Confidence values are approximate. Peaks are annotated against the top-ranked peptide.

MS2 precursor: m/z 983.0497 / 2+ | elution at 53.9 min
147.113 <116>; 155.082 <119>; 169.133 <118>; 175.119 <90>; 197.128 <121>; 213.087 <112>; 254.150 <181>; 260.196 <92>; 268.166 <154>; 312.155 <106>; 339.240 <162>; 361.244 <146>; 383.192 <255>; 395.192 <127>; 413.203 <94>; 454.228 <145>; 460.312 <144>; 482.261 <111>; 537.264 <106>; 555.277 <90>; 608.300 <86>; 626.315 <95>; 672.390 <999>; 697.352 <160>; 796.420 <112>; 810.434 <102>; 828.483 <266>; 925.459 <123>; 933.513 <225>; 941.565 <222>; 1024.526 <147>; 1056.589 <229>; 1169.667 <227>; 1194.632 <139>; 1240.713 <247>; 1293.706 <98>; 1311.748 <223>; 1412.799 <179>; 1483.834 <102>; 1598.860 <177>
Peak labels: y1 +K (147.113) | y2 +L (260.196) | y3 +T (361.244) | y4 +V (460.312) | y6 +PD (672.390) | y8 +GV (828.483) | y9 +I (941.565) | y10 +D (1056.589) | y11 +L (1169.667) | y12 +A (1240.713) | y13 +A (1311.748) | y14 +T (1412.799) | y15 +A (1483.834) | y16 +D (1598.860) | y19++ +PGI (933.513) | b2 +VP (197.128) | b3 +G (254.150) | b5 +ID (482.261) | b9 (796.420) | b11 +LD (1024.526) | b13 +IG (1194.632) | b14 +V (1293.706) | a2 (169.133) | int(PG) (155.082) | int(PD) (213.087) | int(PGI) (268.166) | int(VPD) (312.155) | int(PGID) (383.192) | int(PDVT) (413.203) | int(PGIDA) (454.228) | int(PGIDAT) (555.277)
Call: VPGIDATAALDIGVPDVTLK
Probability correct: 99%
Elemental formula: C88H149N21O29
Calculated mass: 1964.0830 Da
Share of listed intensity explained: 84%
Backbone bonds with an ion: 18 of 19
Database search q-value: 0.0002
Precursor neutral mass: 1964.085 Da
Order not fixed by the main ion series: P15-D16

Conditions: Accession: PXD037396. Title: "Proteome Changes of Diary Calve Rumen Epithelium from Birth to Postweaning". The material is from Bos taurus. The sample: strain: Holstein; material: rumen epithelium. Proteolytic enzyme: trypsin. Data were collected with HCD fragmentation on Q Exactive HF.